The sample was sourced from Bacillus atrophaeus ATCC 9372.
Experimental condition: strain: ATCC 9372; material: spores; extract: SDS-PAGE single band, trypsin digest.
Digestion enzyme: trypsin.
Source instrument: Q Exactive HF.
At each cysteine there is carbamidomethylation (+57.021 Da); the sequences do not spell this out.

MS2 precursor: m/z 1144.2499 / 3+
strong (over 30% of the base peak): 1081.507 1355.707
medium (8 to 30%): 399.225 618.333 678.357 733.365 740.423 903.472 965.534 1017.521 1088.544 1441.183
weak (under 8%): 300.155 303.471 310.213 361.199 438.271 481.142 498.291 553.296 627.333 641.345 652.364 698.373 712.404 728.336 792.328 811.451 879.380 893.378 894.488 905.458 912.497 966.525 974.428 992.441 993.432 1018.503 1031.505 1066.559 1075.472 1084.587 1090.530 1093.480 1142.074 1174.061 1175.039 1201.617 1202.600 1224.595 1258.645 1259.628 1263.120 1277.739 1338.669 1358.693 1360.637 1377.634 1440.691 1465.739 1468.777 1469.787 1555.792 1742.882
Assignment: GIEVVELATATPTLM(ox)M(ox)GESLPGIANGIDGSIWR
Confidence in the match: high
Other contenders: -
Mods: oxidation on M15 and oxidation on M16 | Molecular formula: C149H244N38O50S2 | Calculated monoisotopic mass: 3429.7160 Da | Error: +3.5 ppm | Bond coverage: 21 of 32 | Protein match: Malonate-semialdehyde dehydrogenase (iolA, A0ABN3Z6U2) | Neutral mass: 3429.728 Da | Order not fixed by the main ion series: G1-E3, P12-L14, M15-E18, G26-I27, G29-I31, W32-R33
Fragment matches: 361.199 is y2 +WR | 618.333 is y5 +GSI | 733.365 is y6 +D | 903.472 is y8 +GI | 1017.521 is y9 +N | 1088.544 is y10 +A | 1201.617 is y11 +I | 1258.645 is y12 +G | 1355.707 is y13 +P | 678.357 is y13^2 | 1468.777 is y14 +L | 1555.792 is y15 +S | 1018.503 is y19^2 | 1174.061 is y22^2 +PTL | 1224.595 is y23^2 +T | 300.155 is b3 +GIE | 399.225 is b4 +V | 498.291 is b5 +V | 627.333 is b6 +E | 740.423 is b7 +L | 811.451 is b8 +A | 912.497 is b9 +T | 1084.587 is b11 +AT | 1338.669 is y13-NH3 | 1142.074 is y22-CH4SO^2 | 894.488 is b9-H2O | 965.534 is b10-H2O | 1066.559 is b11-H2O | 481.142 is int(M(ox)M(ox)GE) | 1469.787 is y14+i